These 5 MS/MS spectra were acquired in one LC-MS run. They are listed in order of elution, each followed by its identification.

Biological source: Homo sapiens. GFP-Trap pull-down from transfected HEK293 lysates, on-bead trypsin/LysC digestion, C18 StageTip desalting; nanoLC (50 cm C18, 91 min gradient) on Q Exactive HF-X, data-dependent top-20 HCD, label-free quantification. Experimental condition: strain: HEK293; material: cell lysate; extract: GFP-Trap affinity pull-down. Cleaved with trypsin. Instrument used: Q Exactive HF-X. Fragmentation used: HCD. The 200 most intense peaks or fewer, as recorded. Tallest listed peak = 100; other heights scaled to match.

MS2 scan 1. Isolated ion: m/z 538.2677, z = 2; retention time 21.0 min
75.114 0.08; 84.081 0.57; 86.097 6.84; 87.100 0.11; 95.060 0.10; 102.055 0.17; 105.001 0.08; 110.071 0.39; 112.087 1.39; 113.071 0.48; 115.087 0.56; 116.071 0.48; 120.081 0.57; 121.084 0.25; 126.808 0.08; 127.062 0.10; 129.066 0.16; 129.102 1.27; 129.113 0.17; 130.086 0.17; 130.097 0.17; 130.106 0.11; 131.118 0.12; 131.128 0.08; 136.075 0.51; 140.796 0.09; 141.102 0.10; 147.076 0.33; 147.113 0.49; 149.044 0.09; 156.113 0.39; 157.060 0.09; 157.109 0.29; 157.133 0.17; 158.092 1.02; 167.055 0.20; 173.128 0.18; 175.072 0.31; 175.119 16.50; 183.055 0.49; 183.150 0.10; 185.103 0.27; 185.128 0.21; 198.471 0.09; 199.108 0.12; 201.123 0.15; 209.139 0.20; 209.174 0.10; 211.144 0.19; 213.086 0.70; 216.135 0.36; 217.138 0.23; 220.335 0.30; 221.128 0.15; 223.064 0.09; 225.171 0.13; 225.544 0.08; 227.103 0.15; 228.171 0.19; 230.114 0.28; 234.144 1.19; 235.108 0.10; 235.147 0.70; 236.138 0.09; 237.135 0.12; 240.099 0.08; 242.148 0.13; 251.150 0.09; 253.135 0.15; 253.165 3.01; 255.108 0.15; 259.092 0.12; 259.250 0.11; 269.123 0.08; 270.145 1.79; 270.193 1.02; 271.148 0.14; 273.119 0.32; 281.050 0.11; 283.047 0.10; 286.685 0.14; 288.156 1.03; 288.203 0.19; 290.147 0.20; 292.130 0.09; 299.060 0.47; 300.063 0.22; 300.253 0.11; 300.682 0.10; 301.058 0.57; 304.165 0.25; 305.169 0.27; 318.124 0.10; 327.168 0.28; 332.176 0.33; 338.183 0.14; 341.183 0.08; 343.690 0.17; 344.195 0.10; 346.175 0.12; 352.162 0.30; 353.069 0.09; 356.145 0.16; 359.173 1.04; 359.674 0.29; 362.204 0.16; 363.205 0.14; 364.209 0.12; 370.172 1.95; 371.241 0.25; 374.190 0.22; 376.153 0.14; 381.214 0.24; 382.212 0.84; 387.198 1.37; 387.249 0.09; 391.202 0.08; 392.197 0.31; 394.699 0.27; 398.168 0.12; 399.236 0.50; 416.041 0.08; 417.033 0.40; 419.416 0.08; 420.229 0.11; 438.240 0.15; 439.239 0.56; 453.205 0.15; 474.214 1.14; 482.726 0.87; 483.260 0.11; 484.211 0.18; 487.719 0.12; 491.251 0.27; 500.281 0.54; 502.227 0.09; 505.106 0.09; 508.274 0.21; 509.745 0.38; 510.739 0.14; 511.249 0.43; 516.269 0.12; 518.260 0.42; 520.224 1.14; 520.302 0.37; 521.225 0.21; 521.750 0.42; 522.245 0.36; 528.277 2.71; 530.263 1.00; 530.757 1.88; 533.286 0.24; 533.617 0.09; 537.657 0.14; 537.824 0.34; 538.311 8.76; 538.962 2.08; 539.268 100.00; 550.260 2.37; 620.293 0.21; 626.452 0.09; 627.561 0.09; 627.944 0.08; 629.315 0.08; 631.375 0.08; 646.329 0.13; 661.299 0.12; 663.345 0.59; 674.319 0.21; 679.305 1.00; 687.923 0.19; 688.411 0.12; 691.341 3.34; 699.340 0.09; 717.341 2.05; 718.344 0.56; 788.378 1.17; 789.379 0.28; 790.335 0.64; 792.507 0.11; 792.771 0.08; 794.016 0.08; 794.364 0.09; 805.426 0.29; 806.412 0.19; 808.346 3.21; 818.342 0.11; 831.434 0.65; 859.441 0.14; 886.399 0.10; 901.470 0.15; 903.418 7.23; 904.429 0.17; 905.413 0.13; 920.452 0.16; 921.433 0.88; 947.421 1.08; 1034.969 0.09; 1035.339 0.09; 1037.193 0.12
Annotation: {"147.113": "y1", "234.144": "y2", "362.204": "y3", "491.251": "y4", "620.293": "y5", "717.341": "y6", "359.173": "y6²⁺", "788.378": "y7", "394.699": "y7²⁺", "901.470": "y8", "175.072": "b2", "288.156": "b3", "129.102": "y1-H2O", "130.086": "y1-NH3", "216.135": "y2-H2O", "344.195": "y3-H2O", "474.214": "y4-NH3", "699.340": "y6-H2O", "157.060": "b2-H2O", "270.145": "b3-H2O", "341.183": "b4-H2O", "438.240": "b5-H2O", "147.076": "a2", "84.081": "imm(K-NH3)", "86.097": "imm(L/I)", "102.055": "imm(E)", "87.100": "imm(L/I)+i", "271.148": "b3-H2O+i", "359.674": "y6²⁺+i", "718.344": "y6+i", "789.379": "y7+i"}
ID: SSIAPEEQSK
Confidence in the match: near certain
Mods: none
Matched intensity: 10%
Protein's organism: Homo sapiens
Order not fixed by the main ion series: none

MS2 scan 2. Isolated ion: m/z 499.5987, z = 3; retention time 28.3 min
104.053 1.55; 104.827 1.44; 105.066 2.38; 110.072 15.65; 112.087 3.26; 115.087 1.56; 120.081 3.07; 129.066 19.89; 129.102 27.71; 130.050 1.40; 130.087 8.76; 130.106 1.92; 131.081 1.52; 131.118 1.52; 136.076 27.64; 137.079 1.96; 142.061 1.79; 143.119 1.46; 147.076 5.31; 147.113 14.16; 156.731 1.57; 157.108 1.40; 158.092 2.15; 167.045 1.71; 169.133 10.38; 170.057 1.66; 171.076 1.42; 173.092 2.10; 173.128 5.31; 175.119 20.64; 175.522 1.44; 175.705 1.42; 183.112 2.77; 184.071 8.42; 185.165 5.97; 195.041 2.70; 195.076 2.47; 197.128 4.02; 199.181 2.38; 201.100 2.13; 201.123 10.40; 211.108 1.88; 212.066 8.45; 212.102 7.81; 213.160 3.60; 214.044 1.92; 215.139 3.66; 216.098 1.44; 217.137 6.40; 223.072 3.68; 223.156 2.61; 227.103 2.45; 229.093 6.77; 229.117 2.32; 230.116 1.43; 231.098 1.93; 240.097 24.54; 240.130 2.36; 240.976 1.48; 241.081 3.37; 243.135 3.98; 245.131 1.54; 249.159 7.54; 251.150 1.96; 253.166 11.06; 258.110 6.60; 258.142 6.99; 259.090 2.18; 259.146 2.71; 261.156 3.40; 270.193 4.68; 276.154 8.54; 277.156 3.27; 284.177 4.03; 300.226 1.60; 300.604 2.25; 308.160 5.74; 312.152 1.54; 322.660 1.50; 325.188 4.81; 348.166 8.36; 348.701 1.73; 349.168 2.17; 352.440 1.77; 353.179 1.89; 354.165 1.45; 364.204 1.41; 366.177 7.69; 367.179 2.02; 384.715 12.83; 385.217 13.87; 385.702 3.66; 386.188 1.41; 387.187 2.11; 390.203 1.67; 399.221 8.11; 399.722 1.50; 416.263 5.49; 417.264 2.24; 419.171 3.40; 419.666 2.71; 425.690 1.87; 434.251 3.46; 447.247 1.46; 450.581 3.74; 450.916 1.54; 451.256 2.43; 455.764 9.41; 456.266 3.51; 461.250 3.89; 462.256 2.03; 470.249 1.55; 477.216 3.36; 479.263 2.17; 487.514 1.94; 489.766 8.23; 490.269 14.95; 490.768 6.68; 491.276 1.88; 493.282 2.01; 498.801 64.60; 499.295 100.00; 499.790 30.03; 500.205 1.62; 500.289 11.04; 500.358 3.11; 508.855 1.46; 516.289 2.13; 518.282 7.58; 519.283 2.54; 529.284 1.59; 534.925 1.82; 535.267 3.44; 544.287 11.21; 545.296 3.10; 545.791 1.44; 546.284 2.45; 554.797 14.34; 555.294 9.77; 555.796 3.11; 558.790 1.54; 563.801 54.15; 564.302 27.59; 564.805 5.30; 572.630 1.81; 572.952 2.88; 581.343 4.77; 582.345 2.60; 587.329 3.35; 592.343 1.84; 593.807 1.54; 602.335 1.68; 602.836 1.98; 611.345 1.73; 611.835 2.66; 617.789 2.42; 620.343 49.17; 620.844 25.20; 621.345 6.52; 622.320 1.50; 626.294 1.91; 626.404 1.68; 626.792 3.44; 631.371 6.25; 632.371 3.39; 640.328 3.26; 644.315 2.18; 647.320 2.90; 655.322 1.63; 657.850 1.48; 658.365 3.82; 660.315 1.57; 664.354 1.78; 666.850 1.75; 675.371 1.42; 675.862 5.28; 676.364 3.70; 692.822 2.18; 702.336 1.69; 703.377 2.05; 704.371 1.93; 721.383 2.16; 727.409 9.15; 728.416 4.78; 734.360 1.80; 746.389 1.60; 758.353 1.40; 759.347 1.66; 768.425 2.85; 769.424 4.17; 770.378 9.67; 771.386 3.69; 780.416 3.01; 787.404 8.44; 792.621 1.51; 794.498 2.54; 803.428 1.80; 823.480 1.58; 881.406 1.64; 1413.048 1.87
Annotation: {"175.119": "y1", "284.177": "y4²⁺", "348.701": "y5²⁺", "399.221": "y6²⁺", "455.764": "y7²⁺", "563.801": "y9²⁺", "620.343": "y10²⁺", "258.110": "b2", "157.108": "y1-H2O", "158.092": "y1-NH3", "451.256": "y3-NH3", "780.416": "y6-NH3", "447.247": "y7-NH3²⁺", "490.269": "y8-H2O²⁺", "554.797": "y9-H2O²⁺", "611.835": "y10-NH3²⁺", "675.371": "y11-H2O²⁺", "675.862": "y11-NH3²⁺", "240.097": "b2-H2O", "241.081": "b2-NH3", "353.179": "b3-H2O", "354.165": "b3-NH3", "230.116": "a2", "348.166": "int. EVH-H2O", "366.177": "int. EVH", "110.072": "imm(H)", "112.087": "imm(R-NH3)", "349.168": "int. EVH-H2O+i", "367.179": "int. EVH+i", "399.722": "y6²⁺+i", "456.266": "y7²⁺+i", "490.768": "y8-H2O²⁺+i", "555.294": "y9-H2O²⁺+i", "555.796": "y9-H2O²⁺+2i", "564.302": "y9²⁺+i", "564.805": "y9²⁺+2i", "620.844": "y10²⁺+i", "621.345": "y10²⁺+2i", "676.364": "y11-NH3²⁺+i"}
ID: EQIESLTEVHRR
Confidence in the match: near certain
Mods: none
Matched intensity: 31%
Protein's organism: Homo sapiens
Order not fixed by the main ion series: E1-Q2, E4-S5, V9-R11

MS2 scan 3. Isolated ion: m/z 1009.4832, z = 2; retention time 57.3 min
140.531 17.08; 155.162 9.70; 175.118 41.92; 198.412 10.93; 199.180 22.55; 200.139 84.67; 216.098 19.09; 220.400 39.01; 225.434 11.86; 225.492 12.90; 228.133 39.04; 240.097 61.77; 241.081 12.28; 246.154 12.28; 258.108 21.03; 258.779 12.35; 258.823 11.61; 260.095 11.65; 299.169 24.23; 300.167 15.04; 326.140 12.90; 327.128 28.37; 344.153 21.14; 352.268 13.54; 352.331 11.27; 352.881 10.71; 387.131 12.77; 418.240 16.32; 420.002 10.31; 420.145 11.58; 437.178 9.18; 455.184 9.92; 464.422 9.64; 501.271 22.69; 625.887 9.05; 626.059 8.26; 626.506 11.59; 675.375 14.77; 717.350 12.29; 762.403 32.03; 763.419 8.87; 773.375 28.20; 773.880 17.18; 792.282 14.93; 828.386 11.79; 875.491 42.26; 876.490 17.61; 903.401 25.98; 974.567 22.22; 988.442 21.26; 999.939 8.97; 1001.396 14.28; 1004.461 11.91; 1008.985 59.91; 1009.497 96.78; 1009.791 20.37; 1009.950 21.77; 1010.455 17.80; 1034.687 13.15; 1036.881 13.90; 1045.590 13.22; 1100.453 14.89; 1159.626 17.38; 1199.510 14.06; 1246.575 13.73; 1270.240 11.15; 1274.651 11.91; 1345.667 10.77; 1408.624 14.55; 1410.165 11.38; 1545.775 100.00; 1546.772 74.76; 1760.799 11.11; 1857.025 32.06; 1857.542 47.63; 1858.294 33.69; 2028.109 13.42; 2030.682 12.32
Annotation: {"175.118": "y1", "246.154": "y2", "418.240": "y4", "675.375": "y7", "762.403": "y8", "875.491": "y9", "974.567": "y10", "1045.590": "y11", "1159.626": "y12", "1274.651": "y13", "1545.775": "y16", "773.375": "y16²⁺", "258.108": "b2", "300.167": "y3-NH3", "240.097": "b2-H2O", "241.081": "b2-NH3", "327.128": "b3-H2O", "455.184": "b4-H2O", "344.153": "int. QSQ", "387.131": "int. PCAD", "773.880": "y16²⁺+i", "876.490": "y9+i", "1546.772": "y16+i"}
ID: EQSQPCADNAVLSSGLTAAR
Confidence in the match: near certain
Mods: none
Matched intensity: 37%
Protein's organism: Homo sapiens
Order not fixed by the main ion series: E1-Q2, S3-Q4, P5-A7, S14-L16, T17-A18

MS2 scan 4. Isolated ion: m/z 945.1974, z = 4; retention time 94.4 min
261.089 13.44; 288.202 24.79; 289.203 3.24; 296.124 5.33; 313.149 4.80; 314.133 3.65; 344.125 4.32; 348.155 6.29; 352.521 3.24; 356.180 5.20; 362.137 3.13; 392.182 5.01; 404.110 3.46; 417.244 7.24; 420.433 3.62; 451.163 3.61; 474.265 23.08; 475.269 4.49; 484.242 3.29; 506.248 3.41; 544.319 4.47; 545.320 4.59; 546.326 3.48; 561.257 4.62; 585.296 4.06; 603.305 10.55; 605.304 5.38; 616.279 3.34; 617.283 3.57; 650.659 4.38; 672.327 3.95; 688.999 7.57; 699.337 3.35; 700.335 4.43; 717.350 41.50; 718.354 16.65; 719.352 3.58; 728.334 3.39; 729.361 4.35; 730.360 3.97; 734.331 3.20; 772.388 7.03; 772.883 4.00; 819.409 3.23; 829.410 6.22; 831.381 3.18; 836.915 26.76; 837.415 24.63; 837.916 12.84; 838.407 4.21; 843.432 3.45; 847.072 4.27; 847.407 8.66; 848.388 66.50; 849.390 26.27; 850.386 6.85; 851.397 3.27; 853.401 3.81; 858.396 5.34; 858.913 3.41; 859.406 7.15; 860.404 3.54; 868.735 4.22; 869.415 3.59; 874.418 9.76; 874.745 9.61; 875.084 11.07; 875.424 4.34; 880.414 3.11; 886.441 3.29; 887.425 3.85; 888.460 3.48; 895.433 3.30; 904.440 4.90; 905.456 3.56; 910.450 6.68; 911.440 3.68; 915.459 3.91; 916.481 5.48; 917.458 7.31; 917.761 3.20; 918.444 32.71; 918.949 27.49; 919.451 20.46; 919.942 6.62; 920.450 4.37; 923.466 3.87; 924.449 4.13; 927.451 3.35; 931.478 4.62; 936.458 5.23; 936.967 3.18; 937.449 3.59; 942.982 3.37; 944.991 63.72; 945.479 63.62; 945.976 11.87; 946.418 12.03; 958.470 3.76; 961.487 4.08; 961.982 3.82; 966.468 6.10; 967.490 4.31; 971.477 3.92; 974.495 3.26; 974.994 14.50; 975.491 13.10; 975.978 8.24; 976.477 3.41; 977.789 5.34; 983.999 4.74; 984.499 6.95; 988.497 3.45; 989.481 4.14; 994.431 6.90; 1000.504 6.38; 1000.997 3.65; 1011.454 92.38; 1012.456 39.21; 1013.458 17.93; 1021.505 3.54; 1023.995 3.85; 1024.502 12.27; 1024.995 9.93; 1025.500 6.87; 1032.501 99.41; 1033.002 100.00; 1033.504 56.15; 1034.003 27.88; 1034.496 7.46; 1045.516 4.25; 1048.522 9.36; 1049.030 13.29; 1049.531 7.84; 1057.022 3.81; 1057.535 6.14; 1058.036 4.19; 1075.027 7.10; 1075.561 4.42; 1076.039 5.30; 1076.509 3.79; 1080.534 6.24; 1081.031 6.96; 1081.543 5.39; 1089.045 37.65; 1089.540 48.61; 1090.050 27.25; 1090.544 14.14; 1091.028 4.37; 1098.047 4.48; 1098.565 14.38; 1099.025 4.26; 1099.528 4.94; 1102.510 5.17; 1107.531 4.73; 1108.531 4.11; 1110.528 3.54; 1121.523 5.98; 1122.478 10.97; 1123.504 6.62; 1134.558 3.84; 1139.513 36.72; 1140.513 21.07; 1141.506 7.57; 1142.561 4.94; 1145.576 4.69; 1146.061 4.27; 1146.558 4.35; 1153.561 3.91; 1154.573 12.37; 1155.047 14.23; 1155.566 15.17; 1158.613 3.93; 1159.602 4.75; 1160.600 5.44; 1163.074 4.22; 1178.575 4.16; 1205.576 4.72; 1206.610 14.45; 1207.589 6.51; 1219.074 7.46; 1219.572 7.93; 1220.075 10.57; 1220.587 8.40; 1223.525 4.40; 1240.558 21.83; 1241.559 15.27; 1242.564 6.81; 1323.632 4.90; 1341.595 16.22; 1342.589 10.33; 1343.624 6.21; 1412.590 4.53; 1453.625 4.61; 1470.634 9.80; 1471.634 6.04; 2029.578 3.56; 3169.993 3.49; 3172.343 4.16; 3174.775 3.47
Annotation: {"288.202": "y2", "417.244": "y3", "474.265": "y4", "603.305": "y5", "717.350": "y6", "848.388": "y7", "1011.454": "y8", "1139.513": "y9", "1240.558": "y10", "1341.595": "y11", "1470.634": "y12", "977.789": "y24³⁺", "348.155": "b3", "605.304": "b5", "734.331": "b6", "847.407": "b7", "1107.531": "b9", "1206.610": "b10", "672.327": "b11²⁺", "772.388": "b13²⁺", "836.915": "b14²⁺", "918.444": "b15²⁺", "974.994": "b16²⁺", "1032.501": "b17²⁺", "1089.045": "b18²⁺", "1154.573": "b19²⁺", "1219.074": "b20²⁺", "880.414": "b22³⁺", "585.296": "y5-H2O", "699.337": "y6-H2O", "700.335": "y6-NH3", "994.431": "y8-NH3", "1121.523": "y9-H2O", "1122.478": "y9-NH3", "561.257": "y9-H2O²⁺", "1223.525": "y10-NH3", "1453.625": "y12-NH3", "829.410": "b7-H2O", "966.468": "b16-NH3²⁺", "1023.995": "b17-NH3²⁺", "1080.534": "b18-NH3²⁺", "1145.576": "b19-H2O²⁺", "1146.061": "b19-NH3²⁺", "261.089": "int. ME", "344.125": "int. MET-H2O", "362.137": "int. MET", "392.182": "int. YID", "289.203": "y2+i", "475.269": "y4+i", "718.354": "y6+i", "719.352": "y6+2i", "772.883": "b13²⁺+i", "837.415": "b14²⁺+i", "837.916": "b14²⁺+2i", "849.390": "y7+i", "850.386": "y7+2i", "918.949": "b15²⁺+i", "919.451": "b15²⁺+2i", "975.491": "b16²⁺+i", "1012.456": "y8+i", "1013.458": "y8+2i", "1033.002": "b17²⁺+i", "1033.504": "b17²⁺+2i", "1034.003": "b17²⁺+3i", "1081.031": "b18-NH3²⁺+i", "1089.540": "b18²⁺+i", "1090.050": "b18²⁺+2i", "1090.544": "b18²⁺+3i", "1108.531": "b9+i", "1140.513": "y9+i", "1146.558": "b19-NH3²⁺+i", "1219.572": "b20²⁺+i", "1220.075": "b20²⁺+2i", "1220.587": "b20²⁺+3i", "1241.559": "y10+i", "1242.564": "y10+2i", "1342.589": "y11+i", "1471.634": "y12+i"}
ID: FAEKEELM(ox)LVHSLEYIDLMETTQYMNEGELR
Confidence in the match: near certain
Mods: oxidation on M8
Matched intensity: 64%
Protein's organism: Homo sapiens
Order not fixed by the main ion series: F1-E3, K4-E5, M8-L9, S12-L13, L30-R31

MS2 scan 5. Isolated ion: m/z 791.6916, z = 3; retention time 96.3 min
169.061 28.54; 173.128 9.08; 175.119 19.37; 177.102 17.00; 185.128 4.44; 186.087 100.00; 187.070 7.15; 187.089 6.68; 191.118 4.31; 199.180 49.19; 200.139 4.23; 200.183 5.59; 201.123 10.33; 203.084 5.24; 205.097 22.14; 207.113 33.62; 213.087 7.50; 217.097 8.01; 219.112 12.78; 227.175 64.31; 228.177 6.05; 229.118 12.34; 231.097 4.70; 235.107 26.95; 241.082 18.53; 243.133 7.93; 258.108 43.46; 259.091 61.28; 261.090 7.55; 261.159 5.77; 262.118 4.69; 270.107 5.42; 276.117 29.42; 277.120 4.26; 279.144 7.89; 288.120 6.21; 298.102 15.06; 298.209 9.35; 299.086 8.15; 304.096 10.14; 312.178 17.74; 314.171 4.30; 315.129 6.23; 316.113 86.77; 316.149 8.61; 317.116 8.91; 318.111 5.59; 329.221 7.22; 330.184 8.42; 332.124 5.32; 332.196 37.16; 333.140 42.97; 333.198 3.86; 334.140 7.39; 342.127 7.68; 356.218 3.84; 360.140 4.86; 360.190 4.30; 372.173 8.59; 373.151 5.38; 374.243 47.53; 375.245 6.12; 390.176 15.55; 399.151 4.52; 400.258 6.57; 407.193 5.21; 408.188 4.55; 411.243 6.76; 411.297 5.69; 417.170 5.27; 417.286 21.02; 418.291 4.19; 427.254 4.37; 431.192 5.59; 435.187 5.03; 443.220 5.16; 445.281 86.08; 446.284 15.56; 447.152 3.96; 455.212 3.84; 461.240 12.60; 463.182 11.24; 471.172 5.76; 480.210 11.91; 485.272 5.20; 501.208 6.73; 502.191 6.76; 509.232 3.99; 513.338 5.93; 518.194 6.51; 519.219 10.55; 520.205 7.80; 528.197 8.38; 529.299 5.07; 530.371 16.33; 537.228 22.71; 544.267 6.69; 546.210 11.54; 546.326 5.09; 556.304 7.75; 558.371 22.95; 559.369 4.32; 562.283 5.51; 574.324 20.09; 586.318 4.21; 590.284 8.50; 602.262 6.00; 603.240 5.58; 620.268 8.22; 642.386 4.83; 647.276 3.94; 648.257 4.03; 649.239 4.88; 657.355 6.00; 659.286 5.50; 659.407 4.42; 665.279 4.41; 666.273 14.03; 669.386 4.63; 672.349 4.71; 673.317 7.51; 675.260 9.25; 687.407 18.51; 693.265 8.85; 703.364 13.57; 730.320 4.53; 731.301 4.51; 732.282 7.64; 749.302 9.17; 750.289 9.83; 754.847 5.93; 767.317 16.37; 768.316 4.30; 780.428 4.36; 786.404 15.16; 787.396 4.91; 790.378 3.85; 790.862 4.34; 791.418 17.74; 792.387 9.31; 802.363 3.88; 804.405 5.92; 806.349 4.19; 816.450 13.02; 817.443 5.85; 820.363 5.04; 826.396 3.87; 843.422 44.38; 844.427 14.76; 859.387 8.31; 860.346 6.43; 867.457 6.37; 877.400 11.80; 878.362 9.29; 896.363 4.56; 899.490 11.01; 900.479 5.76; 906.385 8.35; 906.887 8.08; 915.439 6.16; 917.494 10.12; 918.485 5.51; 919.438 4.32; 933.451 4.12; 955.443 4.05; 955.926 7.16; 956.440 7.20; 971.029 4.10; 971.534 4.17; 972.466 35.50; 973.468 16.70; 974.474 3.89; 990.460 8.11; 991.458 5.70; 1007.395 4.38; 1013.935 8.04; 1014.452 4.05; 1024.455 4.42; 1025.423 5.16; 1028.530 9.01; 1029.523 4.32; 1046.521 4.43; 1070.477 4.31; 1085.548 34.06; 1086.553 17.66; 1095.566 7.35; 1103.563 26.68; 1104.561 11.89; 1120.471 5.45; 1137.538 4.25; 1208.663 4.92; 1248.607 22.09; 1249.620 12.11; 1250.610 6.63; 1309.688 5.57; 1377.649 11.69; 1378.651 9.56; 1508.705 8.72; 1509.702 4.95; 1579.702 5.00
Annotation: {"175.119": "y1", "312.178": "y2", "411.243": "y3", "672.349": "y5", "786.404": "y6", "843.422": "y7", "972.466": "y8", "1085.548": "y9", "1248.607": "y10", "1377.649": "y11", "1508.705": "y12", "754.847": "y12²⁺", "906.385": "y15²⁺", "955.926": "y16²⁺", "235.107": "b2", "562.283": "b5", "826.396": "y7-NH3", "955.443": "y8-NH3", "217.097": "b2-H2O", "330.184": "b3-H2O", "544.267": "b5-H2O", "647.276": "b6-H2O", "207.113": "a2", "844.427": "y7+i", "906.887": "y15²⁺+i", "973.468": "y8+i", "974.474": "y8+2i", "1086.553": "y9+i", "1249.620": "y10+i", "1378.651": "y11+i", "1509.702": "y12+i"}
ID: FSLDVCEAMEYLEGNNFVHR
Confidence in the match: near certain
Mods: none
Matched intensity: 19%
Protein's organism: Homo sapiens
Order not fixed by the main ion series: F1-S2, L3-D4, C6-A8, N16-F17
Likely co-fragmented peptide: LLFAIEETEGFGQE (2+), giving b2 227.175, y2 276.117, y3 333.140, b3 374.243, b4 445.281, y4 480.210, y5 537.228, y6 666.273, b6 687.407, y7 767.317, b7 816.450, y8 896.363, b8 917.494, b10 1103.563